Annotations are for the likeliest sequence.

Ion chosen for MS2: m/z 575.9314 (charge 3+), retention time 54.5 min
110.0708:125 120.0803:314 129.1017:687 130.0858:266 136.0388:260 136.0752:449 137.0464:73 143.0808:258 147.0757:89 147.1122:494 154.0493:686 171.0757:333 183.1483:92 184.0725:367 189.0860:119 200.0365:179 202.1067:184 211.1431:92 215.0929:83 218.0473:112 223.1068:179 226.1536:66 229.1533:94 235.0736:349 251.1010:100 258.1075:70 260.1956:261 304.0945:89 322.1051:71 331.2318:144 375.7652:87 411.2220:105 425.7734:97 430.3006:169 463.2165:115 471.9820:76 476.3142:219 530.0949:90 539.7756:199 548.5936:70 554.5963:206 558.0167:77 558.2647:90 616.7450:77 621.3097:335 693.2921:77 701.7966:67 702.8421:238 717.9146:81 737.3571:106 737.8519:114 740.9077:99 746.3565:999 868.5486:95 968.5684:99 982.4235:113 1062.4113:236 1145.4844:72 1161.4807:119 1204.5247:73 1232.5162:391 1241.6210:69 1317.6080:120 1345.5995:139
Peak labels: 147.1122 y1; 260.1956 y2; 331.2318 y3; 430.3006 y4; 539.7756 y9²⁺; 1241.6210 y10; 621.3097 y10²⁺; 702.8421 y11²⁺; 746.3565 y12²⁺; 235.0736 b2; 322.1051 b3; 129.1017 y1-H2O; 130.0858 y1-NH3; 737.3571 y12-H2O²⁺; 171.0757 b2-CH4SO; 258.1075 b3-CH4SO; 304.0945 b3-H2O; 554.5963 precursor-CH4SO³⁺; 120.0803 immonium F; 136.0752 immonium Y; 737.8519 y12-H2O²⁺+i
Peptide matches: {"SM(ox)SYYFDRDDVALK": "99%"}
Modified residues: oxidation on M2
Monoisotopic mass: 1724.7716 Da
Precursor error: +0.5 ppm
Explained intensity: 50%
Protein: Ferritin heavy chain (FTH1, P02794)
Protein positions: 37-50
Taxon: Homo sapiens
Residues whose order the peaks leave open: S1-M2, F6-D10

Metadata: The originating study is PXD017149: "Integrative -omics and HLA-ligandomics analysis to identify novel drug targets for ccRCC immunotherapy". The sample analysed here came from Homo sapiens. Sample details: material: tumor tissue; clinical group: clear cell renal cell carcinoma; extract: HLA class II peptides (Tü39 and L243 immunoprecipitation). The peptides went into the measurement without being digested by a protease. Instrument: LTQ Orbitrap, HCD.